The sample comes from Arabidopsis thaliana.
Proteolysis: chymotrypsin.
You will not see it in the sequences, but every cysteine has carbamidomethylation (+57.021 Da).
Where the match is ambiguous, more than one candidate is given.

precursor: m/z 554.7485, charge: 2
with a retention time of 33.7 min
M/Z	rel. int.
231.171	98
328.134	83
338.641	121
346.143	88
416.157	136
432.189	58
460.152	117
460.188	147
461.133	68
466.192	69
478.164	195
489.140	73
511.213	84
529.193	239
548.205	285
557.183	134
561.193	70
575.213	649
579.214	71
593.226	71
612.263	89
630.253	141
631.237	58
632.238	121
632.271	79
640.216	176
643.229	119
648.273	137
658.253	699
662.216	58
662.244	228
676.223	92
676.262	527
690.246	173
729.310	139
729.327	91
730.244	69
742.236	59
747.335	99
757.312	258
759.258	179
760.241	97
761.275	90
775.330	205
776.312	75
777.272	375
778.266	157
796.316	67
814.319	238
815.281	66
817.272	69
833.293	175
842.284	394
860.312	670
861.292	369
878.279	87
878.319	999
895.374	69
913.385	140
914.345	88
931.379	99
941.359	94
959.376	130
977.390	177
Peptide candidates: {"SDPTM(ox)NDTVL": "99%"}
Modifications: oxidation on M5
Molecular formula: C44H73N11O20S
Precursor mass error: +6.3 ppm
Intensity explained: 50%
Bond coverage: 5 of 9
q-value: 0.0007
Precursor neutral mass: 1107.482 Da
Ions assigned:
231.171 y2
328.134 int PTM(ox)-H2O
346.143 int PTM(ox)
460.188 int PTM(ox)N
478.164 int TM(ox)ND
548.205 b5
575.213 int PTM(ox)ND
662.244 b6
676.262 int PTM(ox)NDT
759.258 b7-H2O
760.241 b7-NH3
777.272 b7
814.319 b8-CH4SO
860.312 b8-H2O
861.292 b8-NH3
878.319 b8
913.385 b9-CH4SO
959.376 b9-H2O
977.390 b9